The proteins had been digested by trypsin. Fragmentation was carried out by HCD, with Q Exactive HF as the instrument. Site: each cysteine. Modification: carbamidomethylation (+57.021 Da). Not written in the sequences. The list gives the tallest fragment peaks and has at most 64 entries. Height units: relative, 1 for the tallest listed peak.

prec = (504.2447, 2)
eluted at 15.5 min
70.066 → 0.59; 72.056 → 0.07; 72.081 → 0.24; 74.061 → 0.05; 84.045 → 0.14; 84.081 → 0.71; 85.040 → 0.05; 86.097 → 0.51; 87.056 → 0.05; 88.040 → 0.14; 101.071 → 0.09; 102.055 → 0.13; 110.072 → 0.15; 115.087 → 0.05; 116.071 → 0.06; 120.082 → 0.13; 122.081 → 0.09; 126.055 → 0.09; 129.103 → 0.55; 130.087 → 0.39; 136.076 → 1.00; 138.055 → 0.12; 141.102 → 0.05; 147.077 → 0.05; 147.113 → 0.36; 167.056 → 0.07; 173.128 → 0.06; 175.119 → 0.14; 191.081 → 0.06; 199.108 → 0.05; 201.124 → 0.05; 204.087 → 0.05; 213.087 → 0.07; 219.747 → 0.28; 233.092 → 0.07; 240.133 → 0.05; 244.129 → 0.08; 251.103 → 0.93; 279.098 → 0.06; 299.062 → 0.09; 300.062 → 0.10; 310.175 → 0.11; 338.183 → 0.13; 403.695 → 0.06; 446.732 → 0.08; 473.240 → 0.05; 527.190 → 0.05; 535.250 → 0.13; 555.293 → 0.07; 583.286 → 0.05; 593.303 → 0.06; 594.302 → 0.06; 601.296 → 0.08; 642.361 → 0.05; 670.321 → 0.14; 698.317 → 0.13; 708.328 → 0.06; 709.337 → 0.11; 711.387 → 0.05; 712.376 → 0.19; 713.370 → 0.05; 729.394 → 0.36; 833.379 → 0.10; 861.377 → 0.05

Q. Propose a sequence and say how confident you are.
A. KDQYYYK (85%)

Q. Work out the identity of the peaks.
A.
  147.113 y1
  310.175 y2
  473.240 y3
  244.129 b2
  535.250 b4
  698.317 b5
  861.377 b6
  129.103 y1-H2O
  130.087 y1-NH3
  670.321 a5
  833.379 a6
  84.045 imm(Q-NH3)
  84.081 imm(K-NH3)
  88.040 imm(D)
  101.071 imm(Q)
  136.076 imm(Y)

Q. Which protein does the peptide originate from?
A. Erythrocyte membrane protein 1 (var-2659, F1DCU2), residues 118 to 124.

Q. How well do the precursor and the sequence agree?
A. Using the theoretical m/z of 504.2453, one obtains an error of -1.1 ppm.

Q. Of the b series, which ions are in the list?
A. b2, b4, b5 and b6.